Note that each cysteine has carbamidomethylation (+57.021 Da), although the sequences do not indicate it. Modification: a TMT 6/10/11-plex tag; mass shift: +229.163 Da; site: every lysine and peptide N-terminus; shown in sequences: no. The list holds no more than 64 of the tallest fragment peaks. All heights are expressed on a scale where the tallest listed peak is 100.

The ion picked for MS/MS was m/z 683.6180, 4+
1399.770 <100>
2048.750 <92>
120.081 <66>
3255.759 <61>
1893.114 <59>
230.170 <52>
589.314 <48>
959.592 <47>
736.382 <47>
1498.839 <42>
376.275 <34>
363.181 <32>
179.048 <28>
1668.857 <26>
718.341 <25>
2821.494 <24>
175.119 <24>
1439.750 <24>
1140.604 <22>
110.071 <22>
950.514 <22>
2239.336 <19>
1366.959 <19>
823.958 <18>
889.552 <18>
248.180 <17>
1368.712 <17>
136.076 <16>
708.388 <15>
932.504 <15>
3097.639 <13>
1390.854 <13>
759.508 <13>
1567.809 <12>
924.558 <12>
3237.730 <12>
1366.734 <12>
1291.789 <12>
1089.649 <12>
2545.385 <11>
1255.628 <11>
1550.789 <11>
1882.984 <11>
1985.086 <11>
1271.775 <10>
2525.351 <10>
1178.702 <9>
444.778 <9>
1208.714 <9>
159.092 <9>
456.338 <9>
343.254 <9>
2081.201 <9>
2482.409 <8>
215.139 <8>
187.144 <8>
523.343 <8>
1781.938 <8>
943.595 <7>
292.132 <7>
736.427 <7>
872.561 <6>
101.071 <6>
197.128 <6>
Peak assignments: 175.12 (y1 +R), 363.18 (y3 +GM), 1140.60 (y8), 1255.63 (y9 +D), 1368.71 (y10 +I), 1439.75 (y11 +A), 1567.81 (y12 +Q), 1668.86 (y13 +T), 1781.94 (y14 +L), 1882.98 (y15 +T), 589.31 (b4), 736.38 (b5 +F), 950.51 (b7 +LT), 1550.79 (y12-NH3), 932.50 (b7-H2O), 708.39 (a5), 101.07 (Imm-Q), 120.08 (Imm-F), 230.17 (tag ion)
Top candidate: STGNFLTLTQAIDKFSADGMR
Confidence: 99%
Could also be: n/a
Mods: only the fixed ones; Precursor error: +0.5 ppm; Bond coverage: 12 of 20; From protein: Leucine--tRNA ligase, cytoplasmic (LARS1, Q9P2J5); Residues: 720-740; Organism: Homo sapiens; Residues whose order the peaks leave open: S1-N4, K14-D18, G19-M20

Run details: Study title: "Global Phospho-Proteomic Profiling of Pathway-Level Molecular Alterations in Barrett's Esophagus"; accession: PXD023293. In terms of species, the sample is from Homo sapiens. Sample details: material: esophageal biopsy; multiplexed: Barrett's esophagus, paired adjacent normal and non-Barrett's control biopsies. Protease used: trypsin. These spectra were measured on Q Exactive HF-X. Peaks come from MaxQuant's processed lists, in which most multiply charged fragments are given as 1+.